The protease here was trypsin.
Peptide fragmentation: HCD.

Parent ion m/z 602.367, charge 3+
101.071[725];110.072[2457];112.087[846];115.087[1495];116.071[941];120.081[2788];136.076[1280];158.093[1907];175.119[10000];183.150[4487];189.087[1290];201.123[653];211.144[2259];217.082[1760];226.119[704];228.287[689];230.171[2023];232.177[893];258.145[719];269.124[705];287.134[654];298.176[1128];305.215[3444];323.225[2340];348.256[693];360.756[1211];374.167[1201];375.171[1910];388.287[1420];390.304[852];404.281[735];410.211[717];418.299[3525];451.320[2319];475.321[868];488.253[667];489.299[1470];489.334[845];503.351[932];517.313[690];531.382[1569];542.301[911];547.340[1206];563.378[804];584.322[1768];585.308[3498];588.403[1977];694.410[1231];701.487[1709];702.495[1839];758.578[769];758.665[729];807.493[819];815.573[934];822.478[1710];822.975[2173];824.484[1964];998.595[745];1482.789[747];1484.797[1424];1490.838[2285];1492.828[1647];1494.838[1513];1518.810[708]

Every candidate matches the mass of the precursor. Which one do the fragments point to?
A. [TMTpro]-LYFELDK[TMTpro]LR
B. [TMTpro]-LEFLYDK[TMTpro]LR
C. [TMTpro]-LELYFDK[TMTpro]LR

Option B: [TMTpro]-LEFLYDK[TMTpro]LR.

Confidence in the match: very strong
Peak assignments: 112.09 R-NH3 immonium; 120.08 F immonium; 136.08 Y immonium; 158.09 y1-NH3; 175.12 y1; 305.22 whole tag; 360.76 y3(2+); 390.30 a1; 418.30 b1; 547.34 b2; 694.41 b3; 702.50 y3-H2O; 807.49 b4; 824.48 LYDK[TMTpro] internal; 998.60 y5